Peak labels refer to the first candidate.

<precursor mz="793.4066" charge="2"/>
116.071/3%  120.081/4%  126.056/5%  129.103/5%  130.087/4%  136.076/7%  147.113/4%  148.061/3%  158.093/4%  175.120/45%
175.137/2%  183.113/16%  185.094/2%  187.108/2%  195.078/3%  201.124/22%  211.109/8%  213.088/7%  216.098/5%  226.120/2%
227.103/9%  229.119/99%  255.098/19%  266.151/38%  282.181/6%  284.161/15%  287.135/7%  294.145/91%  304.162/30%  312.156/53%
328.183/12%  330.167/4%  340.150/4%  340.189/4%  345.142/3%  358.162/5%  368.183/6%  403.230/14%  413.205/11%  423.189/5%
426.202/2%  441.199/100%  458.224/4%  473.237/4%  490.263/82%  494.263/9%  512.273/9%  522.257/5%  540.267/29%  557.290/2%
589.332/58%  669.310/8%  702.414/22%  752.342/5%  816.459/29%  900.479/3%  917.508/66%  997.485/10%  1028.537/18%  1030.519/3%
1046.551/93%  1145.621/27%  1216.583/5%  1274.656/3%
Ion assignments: 175.120 = y1 +R | 304.162 = y2 +E | 403.230 = y3 +V | 490.263 = y4 +S | 589.332 = y5 +V | 702.414 = y6 +I | 816.459 = y7 +N | 917.508 = y8 +T | 1046.551 = y9 +E | 1145.621 = y10 +V | 1274.656 = y11 +E | 213.088 = b2 +(pyro)-QT | 312.156 = b3 +V | 441.199 = b4 +E | 540.267 = b5 +V | 669.310 = b6 +E | 997.485 = b9 +TNI | 158.093 = y1-17 | 287.135 = y2-17 | 473.237 = y4-17 | 900.479 = y8-17 | 1028.537 = y9-18 | 195.078 = b2-18 | 294.145 = b3-18 | 423.189 = b4-18 | 522.257 = b5-18 | 752.342 = b7-18 | 185.094 = a2 | 284.161 = a3 | 413.205 = a4 | 512.273 = a5 | 183.113 = int TV-18 | 187.108 = int VS | 201.124 = int TV | 211.109 = int VE-18 | 216.098 = int TN | 229.119 = int VE | 330.167 = int TVE | 340.150 = int EVE-18 | 345.142 = int ETN | 358.162 = int EVE | 458.224 = int ETNI
Proposed peptides:
  (pyro)-QTVEVETNIVSVER 99%
Mods: cyclisation to pyroglutamate on the N-terminus | Formula: C67H112N18O26 | Monoisotopic mass: 1584.7995 Da | Precursor error: -0.5 ppm | Intensity explained: 87% | Bonds covered: 12 of 13 | From protein: Metal resistance protein YCF1 (SMACR_01966, A0A8S8ZFP1) | Location: 1272-1285 | Species: Sordaria macrospora | Observed mass: 1584.799 Da | Order not fixed by the main ion series: Q1-T2

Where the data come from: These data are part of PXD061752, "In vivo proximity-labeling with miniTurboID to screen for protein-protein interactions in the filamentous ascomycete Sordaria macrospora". This sample is of Sordaria macrospora origin. Recorded for this sample: material: mycelium, biotin affinity-enriched proteins; medium: Biomalt maize medium. The sample was digested using trypsin. The experiment used Q Exactive HF as its mass spectrometer. Note that fragments of known charge are reported as if singly charged.